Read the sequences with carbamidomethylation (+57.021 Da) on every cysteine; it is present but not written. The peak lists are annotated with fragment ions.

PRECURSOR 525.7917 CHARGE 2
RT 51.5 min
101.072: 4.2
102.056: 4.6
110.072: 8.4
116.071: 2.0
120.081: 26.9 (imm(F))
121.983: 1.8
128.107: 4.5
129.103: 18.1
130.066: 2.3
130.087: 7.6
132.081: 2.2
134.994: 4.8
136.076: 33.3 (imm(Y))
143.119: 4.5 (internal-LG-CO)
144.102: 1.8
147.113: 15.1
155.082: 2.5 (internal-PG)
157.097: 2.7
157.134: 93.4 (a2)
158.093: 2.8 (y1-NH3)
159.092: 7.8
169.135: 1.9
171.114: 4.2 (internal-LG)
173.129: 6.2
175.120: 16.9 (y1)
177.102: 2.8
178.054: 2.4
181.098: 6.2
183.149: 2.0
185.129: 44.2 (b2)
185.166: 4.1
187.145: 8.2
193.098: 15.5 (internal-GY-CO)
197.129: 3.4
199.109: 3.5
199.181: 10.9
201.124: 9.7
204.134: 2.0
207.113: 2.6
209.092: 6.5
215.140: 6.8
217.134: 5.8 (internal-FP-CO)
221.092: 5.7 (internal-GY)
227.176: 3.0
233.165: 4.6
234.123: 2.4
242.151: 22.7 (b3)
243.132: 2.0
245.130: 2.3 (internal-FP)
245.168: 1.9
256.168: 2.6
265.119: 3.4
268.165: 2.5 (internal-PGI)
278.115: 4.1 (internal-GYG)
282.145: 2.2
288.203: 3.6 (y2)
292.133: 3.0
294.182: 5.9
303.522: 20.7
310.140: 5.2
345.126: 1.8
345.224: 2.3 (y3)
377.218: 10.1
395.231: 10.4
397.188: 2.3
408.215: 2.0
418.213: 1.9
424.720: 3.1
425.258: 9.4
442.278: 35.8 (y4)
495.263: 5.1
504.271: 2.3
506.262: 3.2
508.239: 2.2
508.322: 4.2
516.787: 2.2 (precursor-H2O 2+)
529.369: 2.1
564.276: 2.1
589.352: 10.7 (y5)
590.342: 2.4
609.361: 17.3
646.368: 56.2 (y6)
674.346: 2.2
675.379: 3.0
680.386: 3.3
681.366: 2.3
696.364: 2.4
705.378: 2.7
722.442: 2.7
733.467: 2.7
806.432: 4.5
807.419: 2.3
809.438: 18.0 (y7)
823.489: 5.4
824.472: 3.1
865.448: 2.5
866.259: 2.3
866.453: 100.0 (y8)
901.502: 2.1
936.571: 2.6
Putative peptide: ALGYGFPGIR
Match probability: 99%
Other candidates: nothing close
Mods: none
Elemental formula: C50H75N13O12
Explained intensity: 59%
Backbone bonds with an ion: 8 of 9
Protein match: 2-oxoisovalerate dehydrogenase subunit alpha (KB449_10440, A0ABT6TGF2)
Neutral mass: 1049.569 Da
Residues whose order the peaks leave open: A1-L2

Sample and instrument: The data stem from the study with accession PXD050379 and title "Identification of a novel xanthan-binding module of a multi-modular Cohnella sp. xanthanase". The biological source of the sample is Cohnella sp. Peptides were generated by digestion with trypsin. The spectra come from Q Exactive HF, and fragmentation was by HCD.